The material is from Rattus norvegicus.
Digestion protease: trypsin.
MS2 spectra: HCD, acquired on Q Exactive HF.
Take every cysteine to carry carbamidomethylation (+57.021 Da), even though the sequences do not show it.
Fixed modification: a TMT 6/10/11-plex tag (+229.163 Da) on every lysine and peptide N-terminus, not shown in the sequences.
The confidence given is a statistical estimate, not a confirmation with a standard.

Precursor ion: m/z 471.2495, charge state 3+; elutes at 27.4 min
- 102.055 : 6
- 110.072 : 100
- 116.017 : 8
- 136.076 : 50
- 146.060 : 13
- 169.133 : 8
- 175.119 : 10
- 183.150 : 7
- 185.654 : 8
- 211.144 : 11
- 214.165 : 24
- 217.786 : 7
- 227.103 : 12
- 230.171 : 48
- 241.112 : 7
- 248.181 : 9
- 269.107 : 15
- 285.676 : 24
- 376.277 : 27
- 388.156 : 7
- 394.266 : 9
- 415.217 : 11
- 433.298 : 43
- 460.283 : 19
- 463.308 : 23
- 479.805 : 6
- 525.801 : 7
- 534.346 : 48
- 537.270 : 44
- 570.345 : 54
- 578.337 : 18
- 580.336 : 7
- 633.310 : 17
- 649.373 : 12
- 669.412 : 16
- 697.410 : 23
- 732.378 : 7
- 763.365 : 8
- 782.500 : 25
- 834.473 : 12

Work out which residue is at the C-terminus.
K, that is, lysine.

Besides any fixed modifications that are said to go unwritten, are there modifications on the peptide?
None.

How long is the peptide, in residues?
8 residues.

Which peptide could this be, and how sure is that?
FCPEADSK
Reliability: secure, 99%

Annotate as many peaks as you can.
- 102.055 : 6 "E immonium"
- 110.072 : 100 "?"
- 116.017 : 8 "?"
- 136.076 : 50 "?"
- 146.060 : 13 "?"
- 169.133 : 8 "?"
- 175.119 : 10 "?"
- 183.150 : 7 "?"
- 185.654 : 8 "?"
- 211.144 : 11 "?"
- 214.165 : 24 "?"
- 217.786 : 7 "?"
- 227.103 : 12 "?"
- 230.171 : 48 "tag ion"
- 241.112 : 7 "?"
- 248.181 : 9 "?"
- 269.107 : 15 "?"
- 285.676 : 24 "?"
- 376.277 : 27 "y1"
- 388.156 : 7 "?"
- 394.266 : 9 "?"
- 415.217 : 11 "?"
- 433.298 : 43 "?"
- 460.283 : 19 "?"
- 463.308 : 23 "y2"
- 479.805 : 6 "?"
- 525.801 : 7 "?"
- 534.346 : 48 "?"
- 537.270 : 44 "b2"
- 570.345 : 54 "?"
- 578.337 : 18 "y3"
- 580.336 : 7 "?"
- 633.310 : 17 "?"
- 649.373 : 12 "y4"
- 669.412 : 16 "?"
- 697.410 : 23 "?"
- 732.378 : 7 "?"
- 763.365 : 8 "b4"
- 782.500 : 25 "?"
- 834.473 : 12 "?"